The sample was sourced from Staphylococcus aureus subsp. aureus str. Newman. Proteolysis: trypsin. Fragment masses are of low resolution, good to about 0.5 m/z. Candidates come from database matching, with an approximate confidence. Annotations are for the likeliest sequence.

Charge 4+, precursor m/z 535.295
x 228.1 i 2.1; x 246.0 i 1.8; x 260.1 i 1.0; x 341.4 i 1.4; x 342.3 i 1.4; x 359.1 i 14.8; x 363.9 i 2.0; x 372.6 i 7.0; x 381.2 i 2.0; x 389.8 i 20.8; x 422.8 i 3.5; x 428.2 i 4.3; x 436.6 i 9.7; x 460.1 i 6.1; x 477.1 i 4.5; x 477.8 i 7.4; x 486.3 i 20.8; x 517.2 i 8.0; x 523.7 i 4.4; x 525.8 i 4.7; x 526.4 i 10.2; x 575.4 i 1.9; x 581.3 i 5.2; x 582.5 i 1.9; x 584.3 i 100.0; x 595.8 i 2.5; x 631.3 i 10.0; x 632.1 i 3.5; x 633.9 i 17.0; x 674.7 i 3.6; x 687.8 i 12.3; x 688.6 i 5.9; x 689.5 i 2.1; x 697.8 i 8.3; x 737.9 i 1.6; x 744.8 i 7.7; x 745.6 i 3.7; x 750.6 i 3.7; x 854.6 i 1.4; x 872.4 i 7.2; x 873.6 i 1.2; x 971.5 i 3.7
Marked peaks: 633.9 is y10²⁺, 697.8 is y11²⁺ +Q, 581.3 is b6, 872.4 is b8 +YQ, 436.6 is b8²⁺, 525.8 is b10-H2O²⁺, 486.3 is b9²⁺ or y7²⁺, 584.3 is b11²⁺ or y9²⁺, 582.5 is b6 13C, 873.6 is b8 13C
Possible identities:
* R(+10.01)VGGSNYQVPVEVR(+10.01)PER(+10.01)R(+10.01) (good, 90%)
Modified residues: a heavy SILAC label on R1, a heavy SILAC label on R14, a heavy SILAC label on R17 and a heavy SILAC label on R18
Theoretical neutral mass: 2137.1522 Da
Share of listed intensity explained: 51%
Bond coverage: 3 of 17
Source protein: Small ribosomal subunit protein uS7 (rpsG, A6QEJ8)
Residues: 79-96
Precursor neutral mass: 2137.151 Da
Residues whose order the peaks leave open: R1-N6, V9-R18